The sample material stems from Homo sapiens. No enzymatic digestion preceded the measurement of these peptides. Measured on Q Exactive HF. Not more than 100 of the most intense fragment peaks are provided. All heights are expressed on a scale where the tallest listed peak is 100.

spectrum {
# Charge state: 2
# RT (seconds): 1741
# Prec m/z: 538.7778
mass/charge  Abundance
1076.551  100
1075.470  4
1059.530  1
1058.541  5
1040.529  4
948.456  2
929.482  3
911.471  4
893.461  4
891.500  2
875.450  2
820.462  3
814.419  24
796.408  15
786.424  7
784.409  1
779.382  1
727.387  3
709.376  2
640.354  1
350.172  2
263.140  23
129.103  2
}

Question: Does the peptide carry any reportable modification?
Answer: No reportable modification.

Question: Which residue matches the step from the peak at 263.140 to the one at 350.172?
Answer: Observed difference: 87.032. Matching residue: serine (S). Residue mass: 87.032.

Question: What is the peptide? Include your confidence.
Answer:
#1 KRNGPSSSPF (very strong)

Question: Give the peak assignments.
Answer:
| m/z | ion |
|---|---|
| 1076.551 | prec |
| 814.419 | b8 |
| 263.140 | y2 |
| 796.408 | b8-18 |
| 786.424 | a8 |
| 911.471 | b9 |
| 893.461 | b9-18 |
| 727.387 | b7 |
| 350.172 | y3 |
| 709.376 | b7-18 |
| 948.456 | y9 |
| 640.354 | b6 |

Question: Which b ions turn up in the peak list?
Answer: b6, b7, b8 and b9.